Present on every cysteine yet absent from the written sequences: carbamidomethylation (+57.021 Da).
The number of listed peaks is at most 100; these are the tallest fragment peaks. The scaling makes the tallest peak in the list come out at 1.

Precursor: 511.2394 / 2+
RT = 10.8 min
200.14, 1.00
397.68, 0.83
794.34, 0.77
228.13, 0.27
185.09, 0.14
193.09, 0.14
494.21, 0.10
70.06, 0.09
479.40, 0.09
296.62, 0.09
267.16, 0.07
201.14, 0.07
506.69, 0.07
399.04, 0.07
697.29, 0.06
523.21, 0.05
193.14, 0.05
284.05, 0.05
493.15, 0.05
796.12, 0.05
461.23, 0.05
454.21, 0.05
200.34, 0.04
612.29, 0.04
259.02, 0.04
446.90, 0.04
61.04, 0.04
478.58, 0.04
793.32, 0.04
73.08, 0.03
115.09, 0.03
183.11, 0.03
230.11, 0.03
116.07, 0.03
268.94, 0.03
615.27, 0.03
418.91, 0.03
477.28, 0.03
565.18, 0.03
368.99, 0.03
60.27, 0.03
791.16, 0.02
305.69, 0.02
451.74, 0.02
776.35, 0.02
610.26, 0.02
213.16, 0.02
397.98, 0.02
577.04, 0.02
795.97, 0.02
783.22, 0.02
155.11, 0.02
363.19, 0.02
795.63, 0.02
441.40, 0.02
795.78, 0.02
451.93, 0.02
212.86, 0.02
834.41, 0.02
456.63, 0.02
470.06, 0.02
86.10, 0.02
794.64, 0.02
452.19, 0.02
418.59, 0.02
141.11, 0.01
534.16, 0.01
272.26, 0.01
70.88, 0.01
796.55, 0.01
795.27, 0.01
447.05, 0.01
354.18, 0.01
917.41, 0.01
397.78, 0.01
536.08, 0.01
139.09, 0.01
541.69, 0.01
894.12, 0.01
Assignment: NLPSSCTSR, probability 75%
Annotation: 70.06 is imm P, 86.10 is imm L/I, 200.14 is a_2, 228.13 is b_2, 363.19 is y_3, 397.68 is y_7(2+), 610.26 is y_5, 697.29 is y_6, 794.34 is y_7

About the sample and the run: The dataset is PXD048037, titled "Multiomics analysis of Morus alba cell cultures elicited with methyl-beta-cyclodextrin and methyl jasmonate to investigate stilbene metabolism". Taxonomy: Morus alba. Recorded for this sample: material: suspension culture cells; extract: total protein, phenol extraction, tryptic digest; treatment: control (unelicited); time: 24 h. Proteolysis: trypsin. Fragmentation: CID; instrument: 6550 iFunnel Q-TOF LC/MS.